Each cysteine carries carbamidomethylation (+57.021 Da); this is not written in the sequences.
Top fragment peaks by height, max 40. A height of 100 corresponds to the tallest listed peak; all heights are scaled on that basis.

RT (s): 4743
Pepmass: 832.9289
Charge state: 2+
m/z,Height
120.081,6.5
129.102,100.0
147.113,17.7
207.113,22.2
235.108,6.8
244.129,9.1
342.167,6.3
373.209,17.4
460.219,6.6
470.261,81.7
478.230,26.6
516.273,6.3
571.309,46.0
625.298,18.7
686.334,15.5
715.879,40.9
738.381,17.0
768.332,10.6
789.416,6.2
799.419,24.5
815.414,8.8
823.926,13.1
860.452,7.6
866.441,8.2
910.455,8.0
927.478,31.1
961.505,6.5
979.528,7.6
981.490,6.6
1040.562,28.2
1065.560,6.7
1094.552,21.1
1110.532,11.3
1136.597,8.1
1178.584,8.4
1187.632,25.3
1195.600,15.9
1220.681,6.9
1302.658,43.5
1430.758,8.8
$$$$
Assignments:
- y1 +K, 147.113
- y3 +PE, 373.209
- y4 +P, 470.261
- y5 +T, 571.309
- y6 +D, 686.334
- y7 +L, 799.419
- y8 +Q, 927.478
- y9 +L, 1040.562
- y10 +F, 1187.632
- y11 +D, 1302.658
- y12 +K, 1430.758
- y12++, 715.879
- y13++ +F, 789.416
- b2 +SF, 235.108
- b4 +KD, 478.230
- b5 +F, 625.298
- b6 +L, 738.381
- b7 +Q, 866.441
- b8 +L, 979.528
- b9 +D, 1094.552
- b10 +T, 1195.600
- y1-H2O, 129.102
- y8-NH3, 910.455
- b4-H2O, 460.219
- b10-NH3, 1178.584
- a2, 207.113
- prec-H2O++, 823.926
- int KD, 244.129
- imm F, 120.081
Proposed peptide: SFKDFLQLDTPPEK (secure, 99%)
Mods: none
Theoretical neutral mass: 1663.8457 Da
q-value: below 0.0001
Protein match: DNA-directed RNA polymerase subunit beta (rpoB, A0A4Q5HJ40)
Position in protein: 31-44
Organism: Bacteroides intestinalis
Residues the ladder does not order: P12-E13

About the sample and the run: enzyme=trypsin. Acquired on Orbitrap Exploris 480 with HCD.